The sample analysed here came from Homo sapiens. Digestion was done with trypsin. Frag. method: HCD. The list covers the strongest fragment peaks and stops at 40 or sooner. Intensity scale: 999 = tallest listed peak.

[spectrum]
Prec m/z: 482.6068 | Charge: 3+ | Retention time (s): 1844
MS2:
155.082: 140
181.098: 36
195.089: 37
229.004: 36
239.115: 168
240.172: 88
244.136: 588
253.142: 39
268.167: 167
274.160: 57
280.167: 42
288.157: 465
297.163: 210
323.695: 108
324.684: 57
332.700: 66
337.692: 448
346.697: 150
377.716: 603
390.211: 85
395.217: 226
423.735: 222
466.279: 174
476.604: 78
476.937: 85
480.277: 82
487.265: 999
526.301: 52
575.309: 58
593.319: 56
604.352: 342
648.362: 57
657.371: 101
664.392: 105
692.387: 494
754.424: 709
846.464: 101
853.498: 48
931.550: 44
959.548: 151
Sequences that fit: {"RTHPTVPGIPGGTR": 0.99}
Chemical formula: C62H104N22O18; Calculated monoisotopic mass: 1444.7899 Da; Bonds covered: 7 of 13; Species: Homo sapiens; Measured neutral mass: 1444.799 Da
Fragment ions: {"y5": 487.265, "y8": 754.424, "y8^2": 377.716, "y5^2": 244.136, "b6": 692.387, "b5-18^2": 288.157, "b6-18^2": 337.692, "b3": 395.217, "b8^2": 423.735, "b5^2": 297.163, "int. TH": 239.115, "int. PGI": 268.167, "b9": 959.548, "b6^2": 346.697, "int. PG": 155.082, "a6": 664.392, "b8": 846.464, "y7": 657.371, "y4": 390.211, "prec-18^3 iso1": 476.937, "b9^2": 480.277, "prec-18^3": 476.604, "b5-18": 575.309, "b5": 593.319, "y11^2": 526.301, "y9": 853.498, "a9": 931.550}